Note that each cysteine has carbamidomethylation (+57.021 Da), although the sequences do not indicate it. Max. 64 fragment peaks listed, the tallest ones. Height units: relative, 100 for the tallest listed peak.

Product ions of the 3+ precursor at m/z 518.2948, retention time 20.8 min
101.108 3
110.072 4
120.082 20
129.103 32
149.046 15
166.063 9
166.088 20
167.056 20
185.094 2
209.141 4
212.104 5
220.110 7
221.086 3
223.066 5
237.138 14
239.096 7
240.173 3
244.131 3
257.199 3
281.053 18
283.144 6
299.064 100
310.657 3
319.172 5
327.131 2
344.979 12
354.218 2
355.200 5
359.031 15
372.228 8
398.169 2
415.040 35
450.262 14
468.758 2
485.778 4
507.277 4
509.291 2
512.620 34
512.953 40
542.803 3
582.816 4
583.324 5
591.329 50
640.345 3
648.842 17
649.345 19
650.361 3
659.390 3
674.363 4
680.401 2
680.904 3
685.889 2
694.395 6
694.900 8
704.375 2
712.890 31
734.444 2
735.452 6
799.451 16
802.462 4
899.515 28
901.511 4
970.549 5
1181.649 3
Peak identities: 166.088 -> y1, 674.363 -> y6, 802.462 -> y7, 899.515 -> y8, 450.262 -> y8^2+, 970.549 -> y9, 485.778 -> y9^2+, 542.803 -> y10^2+, 1181.649 -> y11, 591.329 -> y11^2+, 648.842 -> y12^2+, 712.890 -> y13^2+, 257.199 -> b2, 129.103 -> b2^2+, 372.228 -> b3, 583.324 -> b5, 694.395 -> b13^2+, 582.816 -> y11-NH3^2+, 704.375 -> y13-NH3^2+, 240.173 -> b2-NH3, 354.218 -> b3-H2O, 355.200 -> b3-NH3, 319.172 -> b6-NH3^2+, 650.361 -> b12-NH3^2+, 685.889 -> b13-NH3^2+, 101.108 -> a1, 512.620 -> parent-NH3^3+, 185.094 -> internal PS, 212.104 -> internal PN, 244.131 -> internal KD, 283.144 -> internal PNA, 327.131 -> internal DPN, 398.169 -> internal DPNA, 120.082 -> Imm-F, 512.953 -> parent-NH3^3+ isotope, 649.345 -> y12^2+ isotope, 694.900 -> b13^2+ isotope
Match: KKDPNAPKRPPSAF 0.99
PTMs: none
Calculated monoisotopic mass: 1551.8522 Da
Precursor error: +6.7 ppm
Matched intensity: 56%
From protein: High mobility group protein B2 (HMGB2, P26583)
Position in protein: 89-102
Species: Homo sapiens
Observed mass: 1551.863 Da
Residues the ladder does not order: R9-A13

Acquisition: Sampled organism(s): Homo sapiens. Experimental condition: extract: whole proteome; method: triplex SILAC (light/medium/heavy), basic reversed-phase fractionation, Q Exactive; silac mix: light DMSO, medium lenalidomide 1 uM, heavy lenalidomide 10 uM; fraction: 24. How were the ions fragmented? By HCD.